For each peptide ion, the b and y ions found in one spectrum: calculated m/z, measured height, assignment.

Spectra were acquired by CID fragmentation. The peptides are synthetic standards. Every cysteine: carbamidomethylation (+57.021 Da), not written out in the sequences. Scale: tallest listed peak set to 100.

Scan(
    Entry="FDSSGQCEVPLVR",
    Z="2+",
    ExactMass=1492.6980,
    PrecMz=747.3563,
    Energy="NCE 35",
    mzs=[263.1026, 274.1874, 350.1347, 387.2714, 437.1667, 484.3242, 494.1881, 500.7658, 529.2766, 572.7926, 583.3926, 616.3086, 622.2467, 673.8221, 712.4352, 782.2774, 872.4658, 911.3199, 1000.5244, 1010.3884, 1057.5459, 1107.4412, 1144.5779, 1220.5253, 1231.6100, 1319.5936, 1346.6368],
    intensities=[1.3, 1.6, 1.0, 1.8, 2.0, 100.0, 0.9, 2.1, 1.0, 2.1, 13.9, 39.6, 5.3, 2.7, 13.8, 2.5, 20.7, 5.2, 5.9, 40.7, 12.5, 1.6, 5.1, 1.9, 1.6, 7.7, 0.6],
    label=["b2", "y2", "b3", "y3", "b4", "y4", "b5", "y8^2+", "y9^2+", "y10^2+", "y5", "y11^2+", "b6", "y12^2+", "y6", "b7", "y7", "b8", "y8", "b9", "y9", "b10", "y10", "b11", "y11", "b12", "y12"]
)

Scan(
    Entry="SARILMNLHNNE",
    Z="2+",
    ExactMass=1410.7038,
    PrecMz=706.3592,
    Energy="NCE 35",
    mzs=[262.1034, 315.1775, 376.1463, 393.7182, 428.2616, 436.1900, 450.2602, 513.2052, 518.7897, 541.3456, 549.2740, 575.8111, 626.2892, 627.3246, 632.8326, 672.3862, 740.3322, 786.4291, 871.3727, 899.5131, 984.4567, 1036.5720, 1097.5408, 1150.6150, 1253.6420, 1264.6580, 1324.6791],
    intensities=[0.9, 6.8, 8.7, 0.9, 4.8, 2.5, 1.2, 37.6, 35.2, 21.8, 0.6, 72.7, 12.1, 5.9, 100.0, 28.3, 14.6, 24.4, 31.0, 78.7, 6.3, 62.3, 5.3, 3.8, 0.1, 0.1, 0.1],
    label=["y2", "b3", "y3", "b7^2+", "b4", "y7^2+", "b8^2+", "y4", "b9^2+", "b5", "y9^2+", "b10^2+", "y5", "y10^2+", "b11^2+", "b6", "y6", "b7", "y7", "b8", "y8", "b9", "y9", "b10", "y10", "b11", "y11"]
)

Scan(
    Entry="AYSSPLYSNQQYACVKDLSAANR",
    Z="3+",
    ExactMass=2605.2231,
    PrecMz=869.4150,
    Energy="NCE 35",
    mzs=[289.1619, 322.1397, 360.1990, 409.1718, 431.2361, 437.7407, 487.2749, 506.2245, 518.2681, 567.2902, 602.8088, 619.3086, 631.3522, 684.3405, 746.3792, 748.3698, 782.3719, 812.3990, 874.4741, 912.9365, 973.5425, 983.4469, 988.4464, 994.4681, 1044.9884, 1051.0103, 1099.5366, 1111.5055, 1133.5731, 1143.0526, 1159.5415, 1186.5686, 1204.6102, 1216.5630, 1239.5641, 1268.1002, 1367.6736, 1402.6273, 1473.6644, 1495.7322, 1633.6952, 1732.7635],
    intensities=[0.4, 0.8, 0.3, 1.1, 0.7, 0.8, 1.5, 0.3, 3.4, 6.0, 4.9, 2.4, 2.5, 5.0, 5.5, 4.4, 4.8, 3.2, 0.6, 48.8, 0.6, 0.6, 0.6, 32.5, 1.3, 7.0, 100.0, 0.9, 2.0, 16.3, 0.2, 38.6, 0.4, 0.3, 0.9, 0.1, 0.3, 0.9, 0.3, 0.1, 0.1, 0.4],
    label=["y2", "b3", "y3", "b4", "y4", "y8^2+", "y9^2+", "b5", "y5", "y10^2+", "y11^2+", "b6", "y6", "y12^2+", "y7", "y13^2+", "b7", "y14^2+", "y8", "y16^2+", "y9", "b9", "b17^2+", "y17^2+", "b18^2+", "y18^2+", "y19^2+", "b10", "y10", "y20^2+", "b21^2+", "y21^2+", "y11", "b22^2+", "b11", "y22^2+", "y12", "b12", "b13", "y13", "b14", "b15"]
)

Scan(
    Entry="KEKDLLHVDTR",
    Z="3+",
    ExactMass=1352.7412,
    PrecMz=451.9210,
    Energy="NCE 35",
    mzs=[175.1190, 196.1004, 245.6346, 251.1370, 258.1448, 276.1666, 307.6790, 314.1641, 364.2211, 370.7061, 386.2398, 391.1936, 427.2481, 432.7505, 482.2847, 484.7616, 490.2620, 501.2667, 539.7982, 548.8091, 590.3220, 613.3304, 627.3209, 727.4349, 740.4050, 853.4890, 864.4938, 968.5160],
    intensities=[3.4, 0.1, 0.3, 0.5, 2.8, 100.0, 0.5, 22.0, 2.2, 2.3, 1.7, 9.9, 18.8, 28.3, 9.5, 5.1, 22.4, 5.4, 66.2, 15.3, 1.4, 19.4, 10.7, 5.8, 1.3, 0.8, 0.2, 0.8],
    label=["y1", "y3^2+", "y4^2+", "b4^2+", "b2", "y2", "b5^2+", "y5^2+", "b6^2+", "y6^2+", "b3", "y3", "y7^2+", "b7^2+", "b8^2+", "y8^2+", "y4", "b4", "b9^2+", "y9^2+", "b10^2+", "y10^2+", "y5", "b6", "y6", "y7", "b7", "y8"]
)